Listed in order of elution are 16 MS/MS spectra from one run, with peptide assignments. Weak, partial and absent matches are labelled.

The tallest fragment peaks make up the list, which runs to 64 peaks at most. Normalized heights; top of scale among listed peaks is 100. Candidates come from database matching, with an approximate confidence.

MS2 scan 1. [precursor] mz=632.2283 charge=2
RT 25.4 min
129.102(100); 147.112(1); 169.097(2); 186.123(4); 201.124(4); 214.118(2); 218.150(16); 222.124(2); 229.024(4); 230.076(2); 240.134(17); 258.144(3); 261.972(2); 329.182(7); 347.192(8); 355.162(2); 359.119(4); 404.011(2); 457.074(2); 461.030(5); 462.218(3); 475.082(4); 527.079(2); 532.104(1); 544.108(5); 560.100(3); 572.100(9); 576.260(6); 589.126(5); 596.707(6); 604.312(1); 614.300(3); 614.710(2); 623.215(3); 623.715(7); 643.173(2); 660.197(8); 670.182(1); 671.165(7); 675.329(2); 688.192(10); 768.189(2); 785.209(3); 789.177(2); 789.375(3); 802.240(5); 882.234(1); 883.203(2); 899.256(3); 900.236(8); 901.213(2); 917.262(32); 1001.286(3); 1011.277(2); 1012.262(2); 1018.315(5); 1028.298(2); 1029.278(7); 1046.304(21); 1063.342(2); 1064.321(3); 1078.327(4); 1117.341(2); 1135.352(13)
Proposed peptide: not identified

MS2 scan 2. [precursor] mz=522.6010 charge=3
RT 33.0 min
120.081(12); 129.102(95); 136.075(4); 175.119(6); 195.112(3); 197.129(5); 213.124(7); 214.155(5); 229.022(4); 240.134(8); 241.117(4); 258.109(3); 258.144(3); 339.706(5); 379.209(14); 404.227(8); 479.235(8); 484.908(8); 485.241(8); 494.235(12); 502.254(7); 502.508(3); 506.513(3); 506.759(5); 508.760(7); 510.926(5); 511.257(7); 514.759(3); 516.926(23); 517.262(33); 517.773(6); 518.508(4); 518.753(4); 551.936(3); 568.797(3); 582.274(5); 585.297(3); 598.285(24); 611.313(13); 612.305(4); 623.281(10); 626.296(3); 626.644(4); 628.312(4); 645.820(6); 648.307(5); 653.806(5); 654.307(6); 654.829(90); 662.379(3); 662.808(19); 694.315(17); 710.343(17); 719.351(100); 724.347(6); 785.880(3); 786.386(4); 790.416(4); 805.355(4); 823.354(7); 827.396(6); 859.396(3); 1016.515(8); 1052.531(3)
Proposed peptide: KESSTPEEFSRRL
ID confidence: fairly confident, 90%
Bond coverage: 5 of 12
Organism: Homo sapiens
Annotated peaks:
- y5++, 339.71
- y6++, 404.23
- y10++, 611.31
- y11++, 654.83
- y12++, 719.35
- b2, 258.14
- y6-NH3, 790.42
- y8-NH3, 1016.52
- y8-NH3++, 508.76
- y11-H2O++, 645.82
- y12-H2O++, 710.34
- b2-H2O, 240.13
- b2-NH3, 241.12
- parent-NH3+++, 516.93
- imm F, 120.08
- parent-NH3+++ isotope, 517.26
Apparently also in the isolation window: KQIM[Oxidation]GGFKETKEAEDGFR (4+), giving y1 175.12, y3 379.21, y4 494.24, y5 623.28, y6 694.32, y7 823.35

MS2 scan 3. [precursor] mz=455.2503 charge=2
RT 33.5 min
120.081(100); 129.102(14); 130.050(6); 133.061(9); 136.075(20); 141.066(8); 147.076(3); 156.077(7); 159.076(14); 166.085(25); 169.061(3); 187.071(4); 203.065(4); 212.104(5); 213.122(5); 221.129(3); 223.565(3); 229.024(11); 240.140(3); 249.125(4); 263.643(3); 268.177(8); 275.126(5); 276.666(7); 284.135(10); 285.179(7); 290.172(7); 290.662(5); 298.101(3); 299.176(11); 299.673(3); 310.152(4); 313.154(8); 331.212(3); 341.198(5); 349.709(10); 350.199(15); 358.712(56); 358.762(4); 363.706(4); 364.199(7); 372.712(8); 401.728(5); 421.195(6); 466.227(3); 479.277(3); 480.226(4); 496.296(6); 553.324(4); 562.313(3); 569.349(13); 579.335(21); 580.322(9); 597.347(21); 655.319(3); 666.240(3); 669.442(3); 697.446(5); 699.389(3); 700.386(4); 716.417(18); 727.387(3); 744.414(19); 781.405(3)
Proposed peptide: KRPNTFF
ID confidence: tentative, 60%
Annotated peaks:
- y1, 166.09
- y2, 313.15
- y6, 781.41
- b4, 496.30
- b5, 597.35
- b5++, 299.18
- b6, 744.41
- b6++, 372.71
- b2-NH3, 268.18
- b4-NH3, 479.28
- b4-NH3++, 240.14
- b5-H2O, 579.34
- b5-NH3, 580.32
- b5-H2O++, 290.17
- b5-NH3++, 290.66
- b6-NH3, 727.39
- b6-H2O++, 363.71
- b6-NH3++, 364.20
- a5, 569.35
- a6, 716.42
- internal PN, 212.10
- imm F, 120.08

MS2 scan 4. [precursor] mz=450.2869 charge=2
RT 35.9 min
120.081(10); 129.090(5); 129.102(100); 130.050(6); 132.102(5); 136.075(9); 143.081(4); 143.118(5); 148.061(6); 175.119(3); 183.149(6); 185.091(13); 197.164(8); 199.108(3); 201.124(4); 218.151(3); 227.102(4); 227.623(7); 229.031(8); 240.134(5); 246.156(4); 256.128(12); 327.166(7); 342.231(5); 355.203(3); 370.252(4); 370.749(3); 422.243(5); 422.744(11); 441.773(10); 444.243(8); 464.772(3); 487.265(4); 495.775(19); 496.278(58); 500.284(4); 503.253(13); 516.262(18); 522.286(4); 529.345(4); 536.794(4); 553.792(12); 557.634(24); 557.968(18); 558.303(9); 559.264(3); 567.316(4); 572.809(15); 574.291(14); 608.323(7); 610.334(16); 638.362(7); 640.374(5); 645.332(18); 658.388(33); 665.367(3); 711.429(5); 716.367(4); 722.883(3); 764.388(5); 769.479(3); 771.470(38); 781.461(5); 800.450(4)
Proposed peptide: KIERAIGL
ID confidence: leaning, 80%
Lower-ranked matches: KLELRQL, doubtful, 5%
Another sequence also explains some of the peaks.
Annotated peaks for the leading candidate:
- y1, 132.10
- y5, 529.35
- y6, 658.39
- y7, 771.47
- y6-H2O, 640.37
- parent-NH3++, 441.77

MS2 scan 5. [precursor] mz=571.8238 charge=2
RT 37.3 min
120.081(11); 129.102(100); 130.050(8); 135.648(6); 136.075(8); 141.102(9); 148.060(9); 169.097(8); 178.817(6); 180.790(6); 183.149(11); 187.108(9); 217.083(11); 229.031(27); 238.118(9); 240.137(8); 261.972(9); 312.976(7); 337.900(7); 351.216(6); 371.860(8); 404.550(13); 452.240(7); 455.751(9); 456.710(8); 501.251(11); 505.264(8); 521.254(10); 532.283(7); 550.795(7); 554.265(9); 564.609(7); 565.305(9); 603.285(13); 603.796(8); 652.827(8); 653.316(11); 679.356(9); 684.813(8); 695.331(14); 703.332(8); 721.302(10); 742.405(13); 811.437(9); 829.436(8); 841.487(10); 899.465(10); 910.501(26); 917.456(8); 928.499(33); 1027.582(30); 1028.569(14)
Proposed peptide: KVKGDVDVSVP
ID confidence: fairly confident, 85%
Bond coverage: 4 of 10
Organism: Homo sapiens
Annotated peaks:
- b7, 742.41
- b8, 841.49
- b9, 928.50
- b10, 1027.58
- b9-H2O, 910.50
- b9-H2O++, 455.75

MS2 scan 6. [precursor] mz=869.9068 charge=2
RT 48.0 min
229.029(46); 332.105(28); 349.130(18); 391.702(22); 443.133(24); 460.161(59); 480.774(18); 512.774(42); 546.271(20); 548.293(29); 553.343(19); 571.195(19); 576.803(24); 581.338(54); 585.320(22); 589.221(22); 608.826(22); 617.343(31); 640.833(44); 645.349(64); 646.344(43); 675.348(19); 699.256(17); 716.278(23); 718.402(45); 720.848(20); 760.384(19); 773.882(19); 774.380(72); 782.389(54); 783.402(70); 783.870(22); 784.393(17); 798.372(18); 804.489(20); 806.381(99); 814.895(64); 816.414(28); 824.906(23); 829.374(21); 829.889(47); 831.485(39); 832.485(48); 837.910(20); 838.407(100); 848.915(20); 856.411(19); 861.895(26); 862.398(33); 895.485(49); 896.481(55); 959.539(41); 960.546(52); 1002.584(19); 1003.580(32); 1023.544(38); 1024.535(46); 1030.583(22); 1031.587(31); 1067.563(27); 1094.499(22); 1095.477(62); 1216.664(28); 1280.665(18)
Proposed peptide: not identified

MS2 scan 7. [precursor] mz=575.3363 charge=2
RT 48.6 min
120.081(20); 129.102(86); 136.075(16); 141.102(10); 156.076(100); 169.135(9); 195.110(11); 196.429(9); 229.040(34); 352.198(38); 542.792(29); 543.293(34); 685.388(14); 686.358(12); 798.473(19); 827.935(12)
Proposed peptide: KLENSIIPVH
ID confidence: fairly confident, 90%
Bond coverage: 3 of 9
Organism: Homo sapiens
Annotated peaks:
- y1, 156.08
- y3, 352.20
- b6, 685.39
- b7, 798.47

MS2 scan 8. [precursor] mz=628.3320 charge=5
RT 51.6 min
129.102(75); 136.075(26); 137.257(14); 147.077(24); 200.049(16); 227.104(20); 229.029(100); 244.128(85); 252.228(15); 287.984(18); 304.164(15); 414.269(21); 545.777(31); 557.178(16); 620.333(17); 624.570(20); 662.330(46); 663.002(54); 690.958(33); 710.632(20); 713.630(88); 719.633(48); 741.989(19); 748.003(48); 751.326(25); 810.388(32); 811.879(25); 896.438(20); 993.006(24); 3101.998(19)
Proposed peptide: unidentified

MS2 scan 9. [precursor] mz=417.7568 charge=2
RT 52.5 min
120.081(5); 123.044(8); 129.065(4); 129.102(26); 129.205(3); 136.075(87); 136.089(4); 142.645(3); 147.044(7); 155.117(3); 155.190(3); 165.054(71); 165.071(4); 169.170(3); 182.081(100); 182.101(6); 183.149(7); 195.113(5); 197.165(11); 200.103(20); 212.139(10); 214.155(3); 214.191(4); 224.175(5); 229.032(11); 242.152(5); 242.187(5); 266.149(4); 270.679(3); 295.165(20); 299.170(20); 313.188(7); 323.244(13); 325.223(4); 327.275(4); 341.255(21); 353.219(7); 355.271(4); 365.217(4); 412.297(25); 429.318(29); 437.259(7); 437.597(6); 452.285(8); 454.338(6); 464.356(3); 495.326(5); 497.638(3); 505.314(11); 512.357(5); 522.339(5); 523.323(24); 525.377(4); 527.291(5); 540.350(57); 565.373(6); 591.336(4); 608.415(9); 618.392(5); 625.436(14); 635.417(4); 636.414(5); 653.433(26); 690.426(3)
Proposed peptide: KLVAQLY
ID confidence: fairly confident, 90%
Bond coverage: 4 of 6
Organism: Homo sapiens
Annotated peaks:
- y1, 182.08
- y2, 295.17
- b2, 242.19
- b3, 341.26
- b5, 540.35
- b5++, 270.68
- b6, 653.43
- b2-H2O, 224.18
- b3-H2O, 323.24
- b5-H2O, 522.34
- b5-NH3, 523.32
- b6-H2O, 635.42
- b6-NH3, 636.41
- a2, 214.19
- a5, 512.36
- a6, 625.44
- internal AQ, 200.10
- internal QL-CO, 214.16
- internal QL, 242.15
- internal VAQ, 299.17
- internal AQL, 313.19
- imm Y, 136.08

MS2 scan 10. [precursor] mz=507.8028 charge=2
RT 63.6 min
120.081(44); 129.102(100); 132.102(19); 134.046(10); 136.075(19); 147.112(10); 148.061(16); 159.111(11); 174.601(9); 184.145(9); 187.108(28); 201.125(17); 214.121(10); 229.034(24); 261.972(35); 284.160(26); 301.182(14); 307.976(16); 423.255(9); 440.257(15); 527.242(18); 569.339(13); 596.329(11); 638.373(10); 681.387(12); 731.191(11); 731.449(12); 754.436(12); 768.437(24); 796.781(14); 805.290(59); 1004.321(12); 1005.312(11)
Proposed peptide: KFAVATLPPA
ID confidence: tentative, 60%
Annotated peaks:
- y2, 187.11
- y3, 284.16
- y6, 569.34
- b7, 731.45
- imm F, 120.08

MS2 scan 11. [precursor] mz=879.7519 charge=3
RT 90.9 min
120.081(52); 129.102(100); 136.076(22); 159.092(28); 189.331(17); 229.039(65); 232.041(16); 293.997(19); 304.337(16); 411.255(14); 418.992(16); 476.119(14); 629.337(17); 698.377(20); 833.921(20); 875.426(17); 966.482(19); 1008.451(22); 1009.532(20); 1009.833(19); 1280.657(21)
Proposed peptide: no peptide assigned

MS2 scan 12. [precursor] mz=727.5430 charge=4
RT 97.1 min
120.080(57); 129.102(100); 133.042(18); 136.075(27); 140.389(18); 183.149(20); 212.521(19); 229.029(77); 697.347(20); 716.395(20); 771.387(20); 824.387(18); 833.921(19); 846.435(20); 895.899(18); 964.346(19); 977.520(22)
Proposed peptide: no reliable match

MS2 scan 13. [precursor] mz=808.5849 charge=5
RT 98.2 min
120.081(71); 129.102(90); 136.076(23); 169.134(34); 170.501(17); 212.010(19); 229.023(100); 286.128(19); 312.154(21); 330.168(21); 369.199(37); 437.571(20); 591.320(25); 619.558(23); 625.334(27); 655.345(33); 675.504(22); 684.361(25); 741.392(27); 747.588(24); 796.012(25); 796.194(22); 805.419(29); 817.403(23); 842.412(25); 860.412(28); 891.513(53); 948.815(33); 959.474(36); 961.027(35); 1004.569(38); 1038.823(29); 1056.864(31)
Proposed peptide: not identified

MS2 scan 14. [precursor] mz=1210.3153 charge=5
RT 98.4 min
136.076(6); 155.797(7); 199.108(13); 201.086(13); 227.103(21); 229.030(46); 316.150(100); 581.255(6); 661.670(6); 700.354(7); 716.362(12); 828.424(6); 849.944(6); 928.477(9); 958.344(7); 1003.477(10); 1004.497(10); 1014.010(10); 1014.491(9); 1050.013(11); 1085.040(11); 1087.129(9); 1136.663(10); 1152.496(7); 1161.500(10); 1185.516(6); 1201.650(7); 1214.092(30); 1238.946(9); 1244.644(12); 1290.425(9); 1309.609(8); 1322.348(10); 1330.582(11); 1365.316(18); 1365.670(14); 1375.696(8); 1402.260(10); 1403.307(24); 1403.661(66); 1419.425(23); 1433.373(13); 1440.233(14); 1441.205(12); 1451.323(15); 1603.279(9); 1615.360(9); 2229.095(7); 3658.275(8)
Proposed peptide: unidentified

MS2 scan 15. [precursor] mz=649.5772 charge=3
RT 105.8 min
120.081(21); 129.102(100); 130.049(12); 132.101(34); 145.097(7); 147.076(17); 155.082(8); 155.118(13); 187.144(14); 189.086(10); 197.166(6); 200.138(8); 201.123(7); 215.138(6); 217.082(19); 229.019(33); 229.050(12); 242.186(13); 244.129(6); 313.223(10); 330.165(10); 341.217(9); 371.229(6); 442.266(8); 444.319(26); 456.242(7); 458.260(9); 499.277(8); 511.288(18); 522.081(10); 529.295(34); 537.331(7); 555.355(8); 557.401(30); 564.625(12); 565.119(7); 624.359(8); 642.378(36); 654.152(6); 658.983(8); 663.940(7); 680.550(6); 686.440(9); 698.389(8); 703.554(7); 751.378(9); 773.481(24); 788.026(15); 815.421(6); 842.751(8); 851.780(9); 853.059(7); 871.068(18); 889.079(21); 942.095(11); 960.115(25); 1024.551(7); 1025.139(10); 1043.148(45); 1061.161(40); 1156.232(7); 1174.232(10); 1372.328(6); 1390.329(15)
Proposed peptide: not identified

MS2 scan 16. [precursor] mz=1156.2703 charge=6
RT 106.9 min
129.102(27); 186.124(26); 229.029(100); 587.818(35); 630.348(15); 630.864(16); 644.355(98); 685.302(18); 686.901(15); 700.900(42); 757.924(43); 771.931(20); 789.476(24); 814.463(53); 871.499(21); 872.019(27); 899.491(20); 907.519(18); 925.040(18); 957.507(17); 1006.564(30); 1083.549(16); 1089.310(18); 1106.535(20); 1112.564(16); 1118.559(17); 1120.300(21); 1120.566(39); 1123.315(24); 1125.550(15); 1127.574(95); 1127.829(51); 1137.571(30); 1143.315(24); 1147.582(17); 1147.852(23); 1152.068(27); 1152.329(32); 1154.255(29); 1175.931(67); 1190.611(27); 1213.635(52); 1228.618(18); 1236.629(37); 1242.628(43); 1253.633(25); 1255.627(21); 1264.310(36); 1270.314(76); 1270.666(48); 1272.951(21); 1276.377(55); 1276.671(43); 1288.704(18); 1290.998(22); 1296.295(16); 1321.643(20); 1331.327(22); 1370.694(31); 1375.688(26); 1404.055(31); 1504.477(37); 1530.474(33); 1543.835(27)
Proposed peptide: none found

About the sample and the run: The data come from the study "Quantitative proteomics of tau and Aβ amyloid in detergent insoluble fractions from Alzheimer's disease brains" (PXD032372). Organism: Homo sapiens. Sample conditions: material: frontal cortex; clinical group: Alzheimer's disease. The protease here was Lys-N. Mass spectrometer Orbitrap Eclipse, fragmentation HCD.